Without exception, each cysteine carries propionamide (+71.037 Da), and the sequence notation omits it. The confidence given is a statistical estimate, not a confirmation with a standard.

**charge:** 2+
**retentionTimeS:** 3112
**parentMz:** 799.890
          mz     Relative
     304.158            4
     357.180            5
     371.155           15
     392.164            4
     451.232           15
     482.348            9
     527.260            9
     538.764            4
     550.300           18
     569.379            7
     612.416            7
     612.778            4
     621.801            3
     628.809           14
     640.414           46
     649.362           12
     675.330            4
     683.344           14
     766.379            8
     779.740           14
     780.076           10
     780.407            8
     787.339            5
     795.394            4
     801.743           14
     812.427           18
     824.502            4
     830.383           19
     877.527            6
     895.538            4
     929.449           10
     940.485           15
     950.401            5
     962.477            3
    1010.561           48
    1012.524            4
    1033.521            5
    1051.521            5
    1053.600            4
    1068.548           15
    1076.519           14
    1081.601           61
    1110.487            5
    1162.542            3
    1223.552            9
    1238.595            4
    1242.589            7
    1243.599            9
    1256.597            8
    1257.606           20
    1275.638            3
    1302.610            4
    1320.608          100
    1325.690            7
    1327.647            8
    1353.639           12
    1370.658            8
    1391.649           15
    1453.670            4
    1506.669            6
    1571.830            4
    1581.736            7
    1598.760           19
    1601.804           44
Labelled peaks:
y2 304.158
b3 357.180
y3 451.232
y4 550.300
y9++ 621.801
y5 649.362
b6 787.339
y6-NH3 795.394
y6 812.427
y7 940.485
b7 950.401
y8-NH3 1051.521
y8 1068.548
y9 1242.589
y9 M+1 1243.599
y10-NH3 1353.639
y10 1370.658
prec 1598.760
Sequence: LDQCQQYVVFER
ID confidence: 99%
Other possibilities: nothing close
Mods: only the fixed ones | Formula: C70H107N19O22S | Monoisotopic mass: 1597.7559 Da

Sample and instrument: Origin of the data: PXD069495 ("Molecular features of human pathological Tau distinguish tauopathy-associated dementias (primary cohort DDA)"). The biological material was derived from Homo sapiens. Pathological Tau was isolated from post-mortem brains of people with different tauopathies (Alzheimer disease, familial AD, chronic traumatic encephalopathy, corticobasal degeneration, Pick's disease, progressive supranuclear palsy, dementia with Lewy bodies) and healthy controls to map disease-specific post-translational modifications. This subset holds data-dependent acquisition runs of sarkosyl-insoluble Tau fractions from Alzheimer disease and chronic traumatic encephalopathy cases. Experimental condition: material: cerebral cortex; clinical group: chronic traumatic encephalopathy; extract: sarkosyl-insoluble fraction. The proteins had been digested by trypsin. MS used: timsTOF Pro.